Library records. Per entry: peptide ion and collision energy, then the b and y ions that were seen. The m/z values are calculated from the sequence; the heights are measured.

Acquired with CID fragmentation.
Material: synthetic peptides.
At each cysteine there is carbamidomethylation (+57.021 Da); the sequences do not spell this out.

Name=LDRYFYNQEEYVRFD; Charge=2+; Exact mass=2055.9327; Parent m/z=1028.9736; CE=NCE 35
|| m/z || Intensity || ion ||
|| 385.22 || 2 || b3 ||
|| 437.21 || 2 || y3 ||
|| 536.28 || 2 || y4 ||
|| 548.28 || 2 || b4 ||
|| 695.35 || 3 || b5 ||
|| 699.35 || 11 || y5 ||
|| 761.34 || 1 || b11++ ||
|| 810.87 || 1 || b12++ ||
|| 828.39 || 10 || y6 ||
|| 858.41 || 3 || b6 ||
|| 888.92 || 33 || b13++ ||
|| 914.92 || 100 || y13++ ||
|| 957.43 || 3 || y7 ||
|| 962.45 || 18 || b14++ ||
|| 972.46 || 11 || b7 ||
|| 1085.49 || 3 || y8 ||
|| 1100.52 || 2 || b8 ||
|| 1199.53 || 5 || y9 ||
|| 1229.56 || 10 || b9 ||
|| 1358.60 || 10 || b10 ||
|| 1362.60 || 5 || y10 ||
|| 1509.66 || 4 || y11 ||
|| 1521.66 || 2 || b11 ||
|| 1620.73 || 3 || b12 ||
|| 1672.73 || 4 || y12 ||

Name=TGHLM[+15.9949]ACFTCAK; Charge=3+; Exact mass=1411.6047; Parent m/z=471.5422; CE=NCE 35
|| m/z || Intensity || ion ||
|| 147.11 || 2 || y1 ||
|| 159.08 || 1 || b2 ||
|| 205.11 || 2 || b4++ ||
|| 218.15 || 3 || y2 ||
|| 240.12 || 3 || y4++ ||
|| 278.63 || 5 || b5++ ||
|| 296.14 || 3 || b3 ||
|| 313.65 || 9 || y5++ ||
|| 314.15 || 23 || b6++ ||
|| 378.18 || 15 || y3 ||
|| 393.67 || 20 || y6++ ||
|| 394.16 || 63 || b7++ ||
|| 409.22 || 8 || b4 ||
|| 429.19 || 16 || y7++ ||
|| 479.23 || 44 || y4 ||
|| 502.70 || 5 || y8++ ||
|| 518.22 || 6 || b9++ ||
|| 556.25 || 16 || b5 ||
|| 559.25 || 7 || y9++ ||
|| 598.24 || 5 || b10++ ||
|| 626.30 || 100 || y5 ||
|| 627.29 || 56 || b6 ||
|| 633.76 || 4 || b11++ ||
|| 656.29 || 9 || y11++ ||
|| 786.33 || 13 || y6 ||
|| 787.32 || 17 || b7 ||
|| 857.36 || 4 || y7 ||
|| 934.39 || 1 || b8 ||

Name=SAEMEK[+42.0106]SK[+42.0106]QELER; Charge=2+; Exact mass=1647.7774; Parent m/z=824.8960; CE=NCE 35
|| m/z || Intensity || ion ||
|| 288.12 || 5 || b3 ||
|| 304.16 || 23 || y2 ||
|| 417.25 || 31 || y3 ||
|| 419.16 || 6 || b4 ||
|| 466.25 || 1 || y7++ ||
|| 546.29 || 52 || y4 ||
|| 548.20 || 14 || b5 ||
|| 551.30 || 4 || y8++ ||
|| 615.82 || 4 || y9++ ||
|| 673.32 || 5 || b11++ ||
|| 674.35 || 57 || y5 ||
|| 681.34 || 35 || y10++ ||
|| 718.31 || 36 || b6 ||
|| 745.86 || 24 || y11++ ||
|| 781.38 || 2 || y12++ ||
|| 805.34 || 13 || b7 ||
|| 844.45 || 35 || y6 ||
|| 931.48 || 100 || y7 ||
|| 975.45 || 26 || b8 ||
|| 1101.59 || 50 || y8 ||
|| 1103.50 || 34 || b9 ||
|| 1230.63 || 29 || y9 ||
|| 1232.55 || 32 || b10 ||
|| 1345.63 || 29 || b11 ||
|| 1361.67 || 8 || y10 ||
|| 1474.67 || 34 || b12 ||

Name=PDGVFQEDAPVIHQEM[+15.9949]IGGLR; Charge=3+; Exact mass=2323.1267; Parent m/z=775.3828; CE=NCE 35
|| m/z || Intensity || ion ||
|| 270.11 || 5 || b3 ||
|| 369.18 || 9 || b4 ||
|| 402.25 || 3 || y4 ||
|| 515.33 || 3 || y5 ||
|| 516.25 || 6 || b5 ||
|| 585.31 || 5 || y10++ ||
|| 644.30 || 6 || b6 ||
|| 662.37 || 6 || y6 ||
|| 683.37 || 22 || y12++ ||
|| 703.34 || 4 || b13++ ||
|| 718.89 || 34 || y13++ ||
|| 767.37 || 3 || b14++ ||
|| 791.41 || 8 || y7 ||
|| 831.89 || 11 || b15++ ||
|| 840.92 || 11 || y15++ ||
|| 888.37 || 16 || b8 ||
|| 904.95 || 23 || y16++ ||
|| 919.47 || 12 || y8 ||
|| 959.41 || 5 || b9 ||
|| 961.95 || 4 || b17++ ||
|| 978.49 || 100 || y17++ ||
|| 1028.02 || 5 || y18++ ||
|| 1056.53 || 34 || y9 ||
|| 1075.51 || 2 || b20++ ||
|| 1114.04 || 10 || y20++ ||
|| 1155.53 || 4 || b11 ||
|| 1169.61 || 4 || y10 ||
|| 1268.68 || 5 || y11 ||
|| 1365.73 || 3 || y12 ||
|| 1436.77 || 1 || y13 ||

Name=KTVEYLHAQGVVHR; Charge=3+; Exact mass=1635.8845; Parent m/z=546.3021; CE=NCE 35
|| m/z || Intensity || ion ||
|| 175.12 || 3 || y1 ||
|| 230.15 || 4 || b2 ||
|| 312.18 || 3 || y2 ||
|| 329.22 || 2 || b3 ||
|| 383.72 || 4 || y7++ ||
|| 411.25 || 5 || y3 ||
|| 436.24 || 6 || b7++ ||
|| 452.25 || 10 || y8++ ||
|| 458.26 || 3 || b4 ||
|| 471.76 || 5 || b8++ ||
|| 508.79 || 4 || y9++ ||
|| 510.31 || 4 || y4 ||
|| 535.79 || 3 || b9++ ||
|| 564.30 || 2 || b10++ ||
|| 567.34 || 13 || y5 ||
|| 590.32 || 16 || y10++ ||
|| 613.83 || 2 || b11++ ||
|| 654.84 || 15 || y11++ ||
|| 663.36 || 2 || b12++ ||
|| 695.39 || 12 || y6 ||
|| 704.38 || 50 || y12++ ||
|| 731.89 || 5 || b13++ ||
|| 734.41 || 5 || b6 ||
|| 754.90 || 100 || y13++ ||
|| 766.43 || 12 || y7 ||
|| 871.47 || 3 || b7 ||
|| 903.49 || 5 || y8 ||
|| 942.50 || 1 || b8 ||

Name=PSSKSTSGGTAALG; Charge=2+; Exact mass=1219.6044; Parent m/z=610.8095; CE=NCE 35
|| m/z || Intensity || ion ||
|| 189.12 || 3 || y2 ||
|| 260.16 || 3 || y3 ||
|| 272.12 || 3 || b3 ||
|| 331.20 || 2 || y4 ||
|| 400.22 || 9 || b4 ||
|| 432.25 || 2 || y5 ||
|| 445.71 || 6 || b10++ ||
|| 475.25 || 4 || y11++ ||
|| 481.23 || 16 || b11++ ||
|| 487.25 || 8 || b5 ||
|| 489.27 || 11 || y6 ||
|| 516.75 || 53 || b12++ ||
|| 518.77 || 3 || y12++ ||
|| 546.29 || 21 || y7 ||
|| 562.28 || 13 || y13++ ||
|| 573.29 || 100 || b13++ ||
|| 588.30 || 19 || b6 ||
|| 633.32 || 7 || y8 ||
|| 675.33 || 9 || b7 ||
|| 732.35 || 6 || b8 ||
|| 734.37 || 3 || y9 ||
|| 789.37 || 6 || b9 ||
|| 821.40 || 4 || y10 ||
|| 890.42 || 10 || b10 ||
|| 949.49 || 1 || y11 ||
|| 961.46 || 19 || b11 ||
|| 1032.50 || 27 || b12 ||
|| 1036.53 || 7 || y12 ||
|| 1123.56 || 4 || y13 ||

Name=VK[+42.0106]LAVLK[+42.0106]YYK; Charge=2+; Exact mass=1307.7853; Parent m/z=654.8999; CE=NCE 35
|| m/z || Intensity || ion ||
|| 270.18 || 35 || b2 ||
|| 310.18 || 4 || y2 ||
|| 383.27 || 27 || b3 ||
|| 454.30 || 10 || b4 ||
|| 473.24 || 11 || y3 ||
|| 553.37 || 12 || b5 ||
|| 605.37 || 14 || y9++ ||
|| 643.34 || 14 || y4 ||
|| 666.45 || 4 || b6 ||
|| 756.43 || 27 || y5 ||
|| 836.56 || 8 || b7 ||
|| 855.50 || 22 || y6 ||
|| 926.53 || 59 || y7 ||
|| 999.62 || 6 || b8 ||
|| 1039.62 || 100 || y8 ||
|| 1162.69 || 6 || b9 ||

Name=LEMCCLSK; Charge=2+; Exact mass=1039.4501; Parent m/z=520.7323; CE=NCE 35
|| m/z || Intensity || ion ||
|| 234.14 || 5 || y2 ||
|| 243.13 || 33 || b2 ||
|| 347.23 || 1 || y3 ||
|| 374.17 || 4 || b3 ||
|| 399.67 || 12 || y6++ ||
|| 464.19 || 2 || y7++ ||
|| 507.26 || 4 || y4 ||
|| 667.29 || 18 || y5 ||
|| 798.33 || 100 || y6 ||
|| 807.32 || 5 || b6 ||
|| 894.35 || 2 || b7 ||
|| 927.37 || 7 || y7 ||

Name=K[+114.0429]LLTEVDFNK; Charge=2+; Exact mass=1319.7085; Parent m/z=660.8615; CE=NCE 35
|| m/z || Intensity || ion ||
|| 261.16 || 9 || y2 ||
|| 356.23 || 31 || b2 ||
|| 376.18 || 1 || y6++ ||
|| 399.74 || 1 || b6++ ||
|| 408.22 || 24 || y3 ||
|| 457.25 || 2 || b7++ ||
|| 469.31 || 51 || b3 ||
|| 523.25 || 29 || y4 ||
|| 530.79 || 3 || b8++ ||
|| 539.79 || 4 || y9++ ||
|| 570.36 || 10 || b4 ||
|| 587.81 || 3 || b9++ ||
|| 622.32 || 21 || y5 ||
|| 699.40 || 12 || b5 ||
|| 751.36 || 16 || y6 ||
|| 798.47 || 23 || b6 ||
|| 852.41 || 68 || y7 ||
|| 913.50 || 24 || b7 ||
|| 965.49 || 100 || y8 ||
|| 1060.57 || 10 || b8 ||
|| 1078.58 || 5 || y9 ||
|| 1174.61 || 10 || b9 ||

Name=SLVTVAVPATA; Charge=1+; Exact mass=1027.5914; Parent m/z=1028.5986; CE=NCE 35
|| m/z || Intensity || ion ||
|| 359.19 || 5 || y4 ||
|| 458.26 || 5 || y5 ||
|| 500.31 || 2 || b5 ||
|| 529.30 || 5 || y6 ||
|| 571.34 || 28 || b6 ||
|| 670.41 || 100 || b7 ||
|| 729.41 || 3 || y8 ||
|| 767.47 || 2 || b8 ||
|| 838.50 || 7 || b9 ||
|| 939.55 || 36 || b10 ||

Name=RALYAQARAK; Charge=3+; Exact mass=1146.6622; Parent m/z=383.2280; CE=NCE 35
|| m/z || Intensity || ion ||
|| 147.11 || 5 || y1 ||
|| 218.15 || 3 || y2 ||
|| 223.15 || 4 || y4++ ||
|| 228.15 || 2 || b2 ||
|| 252.65 || 4 || b4++ ||
|| 287.18 || 14 || y5++ ||
|| 288.17 || 23 || b5++ ||
|| 322.70 || 20 || y6++ ||
|| 341.23 || 54 || b3 ||
|| 352.20 || 7 || b6++ ||
|| 374.25 || 38 || y3 ||
|| 404.23 || 4 || y7++ ||
|| 445.29 || 82 || y4 ||
|| 460.77 || 5 || y8++ ||
|| 465.77 || 33 || b8++ ||
|| 496.29 || 10 || y9++ ||
|| 501.29 || 36 || b9++ ||
|| 504.29 || 100 || b4 ||
|| 573.35 || 49 || y5 ||
|| 575.33 || 47 || b5 ||
|| 644.38 || 9 || y6 ||
|| 703.39 || 6 || b6 ||

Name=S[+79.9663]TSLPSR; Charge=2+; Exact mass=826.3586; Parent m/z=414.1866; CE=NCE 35
|| m/z || Intensity || ion ||
|| 269.05 || 3 || b2 ||
|| 356.09 || 100 || b3 ||
|| 359.20 || 21 || y3 ||
|| 469.17 || 7 || b4 ||
|| 472.29 || 4 || y4 ||
|| 559.32 || 5 || y5 ||

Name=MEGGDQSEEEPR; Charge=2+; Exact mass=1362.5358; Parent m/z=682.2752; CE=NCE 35
|| m/z || Intensity || ion ||
|| 261.09 || 19 || b2 ||
|| 272.17 || 45 || y2 ||
|| 318.11 || 6 || b3 ||
|| 375.13 || 3 || b4 ||
|| 401.21 || 25 || y3 ||
|| 490.16 || 17 || b5 ||
|| 495.21 || 2 || y8++ ||
|| 523.72 || 1 || y9++ ||
|| 530.26 || 25 || y4 ||
|| 552.23 || 22 || y10++ ||
|| 616.75 || 22 || y11++ ||
|| 618.22 || 12 || b6 ||
|| 659.30 || 26 || y5 ||
|| 705.25 || 3 || b7 ||
|| 746.33 || 49 || y6 ||
|| 834.29 || 7 || b8 ||
|| 874.39 || 29 || y7 ||
|| 963.34 || 15 || b9 ||
|| 989.42 || 12 || y8 ||
|| 1046.44 || 13 || y9 ||
|| 1092.38 || 29 || b10 ||
|| 1103.46 || 100 || y10 ||
|| 1232.50 || 6 || y11 ||

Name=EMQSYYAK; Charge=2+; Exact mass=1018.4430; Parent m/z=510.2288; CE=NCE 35
|| m/z || Intensity || ion ||
|| 147.11 || 2 || y1 ||
|| 218.15 || 18 || y2 ||
|| 261.09 || 4 || b2 ||
|| 380.19 || 33 || y6++ ||
|| 381.21 || 94 || y3 ||
|| 389.15 || 2 || b3 ||
|| 544.28 || 37 || y4 ||
|| 631.31 || 100 || y5 ||
|| 759.37 || 22 || y6 ||